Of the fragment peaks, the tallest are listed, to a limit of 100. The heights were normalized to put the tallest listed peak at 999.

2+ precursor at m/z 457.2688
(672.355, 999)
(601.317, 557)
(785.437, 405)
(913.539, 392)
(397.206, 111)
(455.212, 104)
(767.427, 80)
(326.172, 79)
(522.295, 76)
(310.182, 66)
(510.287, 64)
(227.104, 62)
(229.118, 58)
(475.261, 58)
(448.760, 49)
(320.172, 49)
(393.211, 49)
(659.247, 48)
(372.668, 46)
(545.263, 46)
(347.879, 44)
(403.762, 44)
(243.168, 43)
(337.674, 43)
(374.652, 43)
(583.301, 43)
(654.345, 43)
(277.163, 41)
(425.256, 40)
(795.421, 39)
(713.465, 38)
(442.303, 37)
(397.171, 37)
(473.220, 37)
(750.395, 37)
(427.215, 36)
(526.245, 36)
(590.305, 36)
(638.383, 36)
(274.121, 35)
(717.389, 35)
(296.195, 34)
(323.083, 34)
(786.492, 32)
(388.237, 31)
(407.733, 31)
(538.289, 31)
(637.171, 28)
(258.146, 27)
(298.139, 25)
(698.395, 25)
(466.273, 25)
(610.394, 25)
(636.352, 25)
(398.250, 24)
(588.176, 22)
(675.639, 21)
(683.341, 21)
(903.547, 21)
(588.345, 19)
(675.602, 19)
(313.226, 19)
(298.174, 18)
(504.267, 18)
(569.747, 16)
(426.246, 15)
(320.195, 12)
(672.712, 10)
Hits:
1) KIAPEVEK (confidence 0.99)
Elemental formula: C41H72N10O13
Calculated mass: 912.5280 Da
Precursor error: -5.5 ppm
Source protein: Membrane protein insertase YidC (yidC, B8H1E8)
Order not fixed by the main ion series: E5-V6
Matched peaks: 504.27 is y4 | 601.32 is y5 | 672.36 is y6 | 785.44 is y7 | 313.23 is b3 | 638.38 is b6 | 767.43 is b7 | 258.15 is y2-H2O | 583.30 is y5-H2O | 654.35 is y6-H2O | 296.20 is b3-NH3 | 522.30 is b5-NH3 | 750.40 is b7-NH3 | 610.39 is a6 | 448.76 is p-NH3++ | 913.54 is p | 227.10 is internal PE | 229.12 is internal EV | 298.14 is internal APE | 326.17 is internal PEV | 397.21 is internal APEV | 455.21 is internal PEVE

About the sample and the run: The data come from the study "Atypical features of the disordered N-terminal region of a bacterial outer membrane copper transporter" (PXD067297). This sample is of Caulobacter vibrioides NA1000 origin. Conditions of this sample: strain: NA1000; medium: PYE. Enzyme used for proteolysis: trypsin. Data were collected on timsTOF Pro.